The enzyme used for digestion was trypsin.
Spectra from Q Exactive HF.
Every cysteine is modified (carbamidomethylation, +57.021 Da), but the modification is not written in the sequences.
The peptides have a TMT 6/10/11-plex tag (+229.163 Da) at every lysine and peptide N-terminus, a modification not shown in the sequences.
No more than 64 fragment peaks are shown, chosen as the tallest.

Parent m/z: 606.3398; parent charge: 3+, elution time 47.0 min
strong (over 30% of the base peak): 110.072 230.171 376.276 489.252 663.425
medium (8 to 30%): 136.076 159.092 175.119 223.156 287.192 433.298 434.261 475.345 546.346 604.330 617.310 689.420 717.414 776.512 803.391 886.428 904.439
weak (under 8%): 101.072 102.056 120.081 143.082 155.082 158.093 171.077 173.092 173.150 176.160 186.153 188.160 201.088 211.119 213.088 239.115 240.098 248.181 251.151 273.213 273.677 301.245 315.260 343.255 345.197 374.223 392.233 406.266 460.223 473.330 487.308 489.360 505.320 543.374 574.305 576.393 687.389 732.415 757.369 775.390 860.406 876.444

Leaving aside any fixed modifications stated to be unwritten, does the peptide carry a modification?
Nope.

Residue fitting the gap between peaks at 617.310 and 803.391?
That is a gap of 186.081, so it matches tryptophan (W) (residue mass 186.079).

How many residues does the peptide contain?
12 residues long.

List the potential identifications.
GSDQWTHISTVK
Probability: 99%

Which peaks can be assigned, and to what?
110.072: imm H | 230.171: cleaved tag | 376.276: y1 | 489.252: b3 | 663.425: y4 | 617.310: b4 | 159.092: imm W | 886.428: b6-H2O | 475.345: y2 | 776.512: y5 | 803.391: b5 | 904.439: b6 | 223.156: internal HI-CO | 287.192: b1 | 576.393: y3 | 775.390: a5 | 251.151: internal HI | 374.223: b2 | 101.072: imm Q | 239.115: internal TH | 876.444: a6 | 211.119: internal TH-CO

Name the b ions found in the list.
b1, b2, b3, b4, b5 and b6.